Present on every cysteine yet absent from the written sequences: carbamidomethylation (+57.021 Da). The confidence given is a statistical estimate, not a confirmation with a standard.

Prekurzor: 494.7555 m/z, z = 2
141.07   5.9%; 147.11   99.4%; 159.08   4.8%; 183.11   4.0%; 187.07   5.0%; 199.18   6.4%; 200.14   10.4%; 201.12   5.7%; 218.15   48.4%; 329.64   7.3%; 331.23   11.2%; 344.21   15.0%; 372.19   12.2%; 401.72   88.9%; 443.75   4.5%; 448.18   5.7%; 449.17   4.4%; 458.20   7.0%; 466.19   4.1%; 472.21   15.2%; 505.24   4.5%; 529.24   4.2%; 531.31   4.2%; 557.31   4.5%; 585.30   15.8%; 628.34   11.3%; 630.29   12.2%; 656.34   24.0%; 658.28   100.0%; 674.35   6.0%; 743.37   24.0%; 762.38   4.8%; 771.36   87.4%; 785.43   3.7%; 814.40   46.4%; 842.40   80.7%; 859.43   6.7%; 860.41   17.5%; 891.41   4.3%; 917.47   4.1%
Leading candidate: ADDRAELAK
Match probability: 99%
Mods: none
Elemental formula: C40H69N13O16
Bonds covered: 8 of 8
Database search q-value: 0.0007
Protein: Albumin (Alb, P07724)
Precursor neutral mass: 987.496 Da
Peptide ends: one end was not made by the enzyme
Residues whose order the peaks leave open: none
Marked peaks:
147.11 y1+
159.08 a2+
187.07 b2+
200.14 y2-H2O+
201.12 y2-NH3+
218.15 y2+
329.64 b6++
331.23 y3+
344.21 y6++
401.72 y7++
458.20 b4+
472.21 internal DRAE
529.24 b5+
531.31 y5+
630.29 a6+
658.28 b6+
743.37 a7+
771.36 b7+
814.40 a8+
842.40 b8+
917.47 y8+

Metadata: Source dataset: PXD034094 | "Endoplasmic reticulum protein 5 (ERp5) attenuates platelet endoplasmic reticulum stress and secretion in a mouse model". Species sampled: Mus musculus. Washed mouse platelets stimulated with thrombin (0.5 U/ml, 5 min); releasate and pellet lysed in SDC, reduced, alkylated, trypsin-digested, StageTip cleanup; nanoLC C18 50 cm, 70 min gradient, Orbitrap DDA top-20 HCD. Sample conditions: genotype: wild type; material: platelet releasate; treatment: thrombin 0.5 U/ml; time: 5 min; sex: male. enzyme=trypsin. Setup: Q Exactive HF, HCD.